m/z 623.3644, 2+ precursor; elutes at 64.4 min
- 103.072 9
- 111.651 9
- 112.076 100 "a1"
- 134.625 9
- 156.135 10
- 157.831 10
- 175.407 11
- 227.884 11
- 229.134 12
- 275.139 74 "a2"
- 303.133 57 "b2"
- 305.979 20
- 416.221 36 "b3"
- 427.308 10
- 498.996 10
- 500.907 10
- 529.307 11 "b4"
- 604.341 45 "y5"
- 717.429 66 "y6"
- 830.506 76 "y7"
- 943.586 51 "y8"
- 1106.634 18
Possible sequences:
  [+42.0106]-PYLLISTQIR (highly likely)
Modified residues: acetylation on the N-terminus | Calculated mass: 1244.7129 Da | Bonds covered: 4 of 9 | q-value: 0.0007 | Organism: Homo sapiens | Order not shown by the fragments: P1-Y2, S6-R10

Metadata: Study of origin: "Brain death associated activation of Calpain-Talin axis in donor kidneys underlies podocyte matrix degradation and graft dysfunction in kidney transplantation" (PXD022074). Species sampled: Homo sapiens. The peptides come from proteins digested with trypsin. The instrument in this experiment was Q Exactive HF.